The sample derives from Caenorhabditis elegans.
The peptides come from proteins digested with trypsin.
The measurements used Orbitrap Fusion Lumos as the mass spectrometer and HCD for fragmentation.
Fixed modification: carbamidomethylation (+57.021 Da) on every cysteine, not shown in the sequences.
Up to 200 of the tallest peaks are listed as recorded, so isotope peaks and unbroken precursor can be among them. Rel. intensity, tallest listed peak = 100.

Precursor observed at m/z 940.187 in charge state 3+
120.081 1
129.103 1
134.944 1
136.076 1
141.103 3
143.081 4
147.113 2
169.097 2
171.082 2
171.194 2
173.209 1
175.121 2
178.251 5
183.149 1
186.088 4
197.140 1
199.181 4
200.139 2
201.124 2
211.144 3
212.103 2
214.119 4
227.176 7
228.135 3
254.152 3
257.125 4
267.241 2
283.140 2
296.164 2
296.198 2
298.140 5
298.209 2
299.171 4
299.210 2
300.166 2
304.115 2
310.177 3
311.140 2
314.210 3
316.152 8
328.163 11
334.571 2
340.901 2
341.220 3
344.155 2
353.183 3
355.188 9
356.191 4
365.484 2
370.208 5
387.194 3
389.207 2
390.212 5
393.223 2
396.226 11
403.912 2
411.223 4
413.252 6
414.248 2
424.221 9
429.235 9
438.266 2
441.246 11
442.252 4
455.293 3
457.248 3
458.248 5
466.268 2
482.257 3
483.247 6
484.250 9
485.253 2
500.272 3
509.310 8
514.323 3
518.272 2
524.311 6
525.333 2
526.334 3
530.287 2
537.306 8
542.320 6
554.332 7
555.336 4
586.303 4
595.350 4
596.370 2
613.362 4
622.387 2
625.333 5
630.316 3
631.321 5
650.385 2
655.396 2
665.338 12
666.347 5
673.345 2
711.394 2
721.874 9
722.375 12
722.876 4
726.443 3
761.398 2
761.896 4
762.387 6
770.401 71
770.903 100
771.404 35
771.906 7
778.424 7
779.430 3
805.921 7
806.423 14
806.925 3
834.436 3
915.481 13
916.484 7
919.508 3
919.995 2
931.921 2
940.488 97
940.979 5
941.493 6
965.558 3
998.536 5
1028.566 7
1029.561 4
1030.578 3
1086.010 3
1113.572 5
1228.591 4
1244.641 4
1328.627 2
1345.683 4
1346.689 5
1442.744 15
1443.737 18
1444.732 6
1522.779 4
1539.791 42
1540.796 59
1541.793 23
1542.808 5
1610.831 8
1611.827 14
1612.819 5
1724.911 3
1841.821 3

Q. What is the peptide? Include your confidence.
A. AAANILIDSILLAPPTSELHIFQGSAR [firm, 99%]

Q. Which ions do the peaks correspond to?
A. 770.903 y14^2 iso1 | 770.401 y14^2 | 1540.796 y14 iso1 | 1539.791 y14 | 771.404 y14^2 iso2 | 1541.793 y14 iso2 | 1443.737 y13 iso1 | 1442.744 y13 | 1611.827 y15 iso1 | 915.481 y8 | 722.375 y13^2 iso1 | 665.338 y6 | 441.246 b5 | 328.163 b4 | 429.235 int LIDS | 424.221 b5-17 | 721.874 y13^2 | 537.306 b6-17 | 1610.831 y15 | 316.152 int IDS | 771.906 y14^2 iso3 | 805.921 y15^2 | 1028.566 y9 | 778.424 y7 | 554.332 b6 | 916.484 y8 iso1 | 1444.732 y13 iso2 | 413.252 a5 | 1346.689 y12 iso1 | 370.208 int AANI | 1542.808 y14 iso3 | 390.212 y4 | 666.347 y6 iso1 | 458.248 y8^2 | 1612.819 y15 iso2 | 298.140 int IDS-18 | 1029.561 y9 iso1 | 722.876 y13^2 iso2 | 143.081 b2 | 257.125 int AAN | 442.252 b5 iso1 | 1244.641 y11 | 299.171 int ANI | 1522.779 y14-17 | 1345.683 y12 | 555.336 b6 iso1 | 214.119 b3 | 341.220 int NIL | 779.430 y7 iso1 | 526.334 a6 | 314.210 int SIL | 650.385 b7-17 | 761.398 y7-17 | 518.272 y5 | 296.198 int SIL-18 | 673.345 y12^2 | 296.164 int PPT | 300.166 a4 | 175.121 y1 | 311.140 b4-17 | 344.155 int QGSA | 120.081 immonium F

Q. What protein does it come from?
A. Laminin subunit beta-1 (lam-1, O44565), residues 704 to 730.